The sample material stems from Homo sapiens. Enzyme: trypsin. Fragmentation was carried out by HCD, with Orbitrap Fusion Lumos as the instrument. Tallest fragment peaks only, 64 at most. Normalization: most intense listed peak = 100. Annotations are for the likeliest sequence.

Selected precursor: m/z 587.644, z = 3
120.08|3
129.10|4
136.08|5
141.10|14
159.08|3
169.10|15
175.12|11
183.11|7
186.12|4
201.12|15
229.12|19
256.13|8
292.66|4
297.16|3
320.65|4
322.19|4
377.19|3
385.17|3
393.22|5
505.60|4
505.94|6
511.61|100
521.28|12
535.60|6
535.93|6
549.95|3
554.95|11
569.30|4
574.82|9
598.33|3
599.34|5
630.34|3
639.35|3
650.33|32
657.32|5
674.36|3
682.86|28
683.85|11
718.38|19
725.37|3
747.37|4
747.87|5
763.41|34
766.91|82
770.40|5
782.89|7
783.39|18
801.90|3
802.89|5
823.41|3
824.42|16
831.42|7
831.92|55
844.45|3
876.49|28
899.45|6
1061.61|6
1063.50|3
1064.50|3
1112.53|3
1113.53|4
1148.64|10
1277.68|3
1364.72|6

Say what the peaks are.
m/z 175.12: y1 +R
m/z 322.19: y2 +F
m/z 393.22: y3 +A
m/z 521.28: y4 +Q
m/z 650.33: y5 +E
m/z 763.41: y6 +I
m/z 876.49: y7 +L
m/z 1061.61: y8 +K[Carbamidomethyl]
m/z 1148.64: y9 +S
m/z 574.82: y9^2+
m/z 1277.68: y10 +E
m/z 639.35: y10^2+
m/z 1364.72: y11 +S
m/z 682.86: y11^2+
m/z 718.38: y12^2+ +A
m/z 766.91: y13^2+ +P
m/z 511.61: y13^3+
m/z 824.42: y14^2+ +D
m/z 549.95: y14^3+
m/z 229.12: b2 +ID
m/z 630.34: y10-18^2+
m/z 201.12: a2
m/z 141.10: internal PA-28
m/z 159.08: internal AS
m/z 169.10: internal PA
m/z 256.13: internal PAS
m/z 385.17: internal PASE
m/z 657.32: internal PASESK[Carbamidomethyl]
m/z 120.08: Imm-F

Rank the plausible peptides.
IDPASESK[Carbamidomethyl]LIEQAFR 90%